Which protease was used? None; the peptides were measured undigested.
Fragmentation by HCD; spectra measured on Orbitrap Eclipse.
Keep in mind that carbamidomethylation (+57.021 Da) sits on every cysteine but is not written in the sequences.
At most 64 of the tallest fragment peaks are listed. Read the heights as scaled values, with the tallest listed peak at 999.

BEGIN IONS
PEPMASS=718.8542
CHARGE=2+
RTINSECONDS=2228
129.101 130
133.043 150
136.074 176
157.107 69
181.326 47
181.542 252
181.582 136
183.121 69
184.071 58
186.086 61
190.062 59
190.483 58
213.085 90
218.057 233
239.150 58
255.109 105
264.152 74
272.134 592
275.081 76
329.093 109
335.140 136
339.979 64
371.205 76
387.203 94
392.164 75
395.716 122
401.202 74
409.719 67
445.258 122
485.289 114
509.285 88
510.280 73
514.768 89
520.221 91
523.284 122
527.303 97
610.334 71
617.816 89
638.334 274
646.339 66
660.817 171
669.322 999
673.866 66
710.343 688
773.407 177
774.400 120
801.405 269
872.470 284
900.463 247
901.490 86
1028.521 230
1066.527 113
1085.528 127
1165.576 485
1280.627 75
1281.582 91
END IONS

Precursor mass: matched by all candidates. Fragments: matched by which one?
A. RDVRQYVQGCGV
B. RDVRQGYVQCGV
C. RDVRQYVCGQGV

Select A (RDVRQYVQGCGV). The number of matched b and y ions is 11 for A, 7 for B and 8 for C.

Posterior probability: 99%
Fragment annotation:
m/z 133.04: Imm-C(cam)
m/z 136.07: Imm-Y
m/z 186.09: int QG
m/z 255.11: b2-NH3
m/z 272.13: b2
m/z 275.08: int GCG
m/z 335.14: y3
m/z 371.21: b3
m/z 392.16: y4
m/z 401.20: b6-NH3++
m/z 409.72: b6++
m/z 509.29: b4-H2O
m/z 510.28: b4-NH3
m/z 514.77: b8-NH3++
m/z 520.22: y5
m/z 523.28: b8++
m/z 527.30: b4
m/z 638.33: b5-NH3
m/z 710.34: precursor-NH3++
m/z 801.41: b6-NH3
m/z 900.46: b7-NH3
m/z 1028.52: b8-NH3
m/z 1066.53: y9
m/z 1085.53: b9-NH3
m/z 1165.58: y10
m/z 1280.63: y11